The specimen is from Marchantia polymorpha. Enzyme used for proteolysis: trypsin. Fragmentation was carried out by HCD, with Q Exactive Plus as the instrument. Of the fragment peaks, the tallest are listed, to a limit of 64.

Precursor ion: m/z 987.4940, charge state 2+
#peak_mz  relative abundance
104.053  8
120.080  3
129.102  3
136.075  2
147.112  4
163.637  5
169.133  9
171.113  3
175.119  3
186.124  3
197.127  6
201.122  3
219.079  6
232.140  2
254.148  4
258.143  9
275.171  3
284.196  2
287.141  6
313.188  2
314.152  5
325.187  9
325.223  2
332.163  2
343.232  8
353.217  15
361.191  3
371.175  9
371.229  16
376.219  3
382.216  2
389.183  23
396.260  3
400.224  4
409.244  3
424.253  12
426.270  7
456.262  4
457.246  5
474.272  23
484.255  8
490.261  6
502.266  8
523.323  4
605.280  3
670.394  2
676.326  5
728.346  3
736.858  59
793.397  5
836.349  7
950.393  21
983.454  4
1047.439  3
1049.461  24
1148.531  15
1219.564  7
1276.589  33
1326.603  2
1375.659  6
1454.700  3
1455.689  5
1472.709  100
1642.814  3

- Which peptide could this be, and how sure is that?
  MSLGLPVGAVVNC[Carbamidomethyl]ADNTGAK (confidence 0.99)

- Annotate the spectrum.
  147.112 is y1, 275.171 is y3, 376.219 is y4, 490.261 is y5, 605.280 is y6, 676.326 is y7, 836.349 is y8, 950.393 is y9, 1049.461 is y10, 1148.531 is y11, 1219.564 is y12, 1276.589 is y13, 1375.659 is y14, 1472.709 is y15, 736.858 is y15 2+, 793.397 is y16 2+, 1642.814 is y17, 219.079 is b2, 332.163 is b3, 389.183 is b4, 502.266 is b5, 129.102 is y1-H2O, 201.122 is y2-NH3, 258.143 is y3-NH3, 1454.700 is y15-H2O, 1455.689 is y15-NH3, 728.346 is y15-NH3 2+, 314.152 is b3-H2O, 371.175 is b4-H2O, 484.255 is b5-H2O, 361.191 is a4, 474.272 is a5, 169.133 is PV-CO internal, 171.113 is LG internal, 197.127 is PV internal, 254.148 is PVG internal, 284.196 is LGL internal, 313.188 is VVN internal, 325.187 is PVGA internal, 371.229 is SLGL internal, 424.253 is PVGAV internal, 523.323 is PVGAVV internal, 104.053 is immonium M

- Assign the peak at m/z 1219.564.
  m/z 1219.564 is y12: the last 12 residues (AVVNCADNTGAK), charge 1+.

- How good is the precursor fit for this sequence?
  Calculated m/z: 987.4928; error: +1.2 ppm.

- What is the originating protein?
  60S ribosomal protein L23 (AXG93_2891s1450, A0A176WLT4), residues 72 to 91; the same sequence is also encoded elsewhere (other genes: 3).

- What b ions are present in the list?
  b2, b3, b4 and b5.